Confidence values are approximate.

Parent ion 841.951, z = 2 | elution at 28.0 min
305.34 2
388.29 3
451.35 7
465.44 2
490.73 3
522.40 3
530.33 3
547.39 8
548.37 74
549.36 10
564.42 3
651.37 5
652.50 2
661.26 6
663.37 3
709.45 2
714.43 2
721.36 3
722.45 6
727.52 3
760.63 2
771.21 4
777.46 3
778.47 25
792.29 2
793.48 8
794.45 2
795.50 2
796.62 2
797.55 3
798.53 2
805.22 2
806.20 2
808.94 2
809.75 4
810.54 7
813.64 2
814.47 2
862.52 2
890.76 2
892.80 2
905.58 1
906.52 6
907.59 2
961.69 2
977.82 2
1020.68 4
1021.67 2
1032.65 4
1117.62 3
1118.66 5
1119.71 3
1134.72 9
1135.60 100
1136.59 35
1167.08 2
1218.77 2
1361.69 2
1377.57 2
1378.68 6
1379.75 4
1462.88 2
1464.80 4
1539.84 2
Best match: [iTRAQ8plex]-C[Carbamidomethyl]GEAALNDPK[iTRAQ8plex], probability 99%
Modified residues: an iTRAQ 8-plex tag on the N-terminus, carbamidomethylation on C1 and an iTRAQ 8-plex tag on K10
Elemental formula: C57[13C]14H119N19[15N]2O23S
Bonds covered: 9 of 9
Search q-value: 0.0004
Source protein: Cullin-1 (Cul1, A0A8I5Y0H0)
Protein positions: 355-364
Precursor neutral mass: 1681.887 Da
Order taken from the database: none
Annotated peaks:
451.35 → y1
465.44 → b1
522.40 → b2
530.33 → y2-18
548.37 → y2
549.36 → y2 13C
651.37 → b3
652.50 → b3 13C
663.37 → y3
722.45 → b4
777.46 → y4
793.48 → b5
794.45 → b5 13C
906.52 → b6
907.59 → b6 13C
1020.68 → b7
1021.67 → b7 13C
1032.65 → y7
1117.62 → b8-18
1118.66 → b8-17
1119.71 → b8-17 13C
1135.60 → b8
1136.59 → b8 13C

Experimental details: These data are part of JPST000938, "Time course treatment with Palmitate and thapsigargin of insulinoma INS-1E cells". Organism of origin: Rattus rattus. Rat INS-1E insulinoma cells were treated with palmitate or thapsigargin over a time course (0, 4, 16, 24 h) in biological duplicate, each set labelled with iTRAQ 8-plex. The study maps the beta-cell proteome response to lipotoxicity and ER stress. Sample conditions: material: INS-1E insulinoma cells; strain: INS-1E. Digested with trypsin. The mass spectrometer used was LTQ Orbitrap Velos, with CID as the fragmentation method. Fragment masses are of low resolution, good to about 0.5 m/z.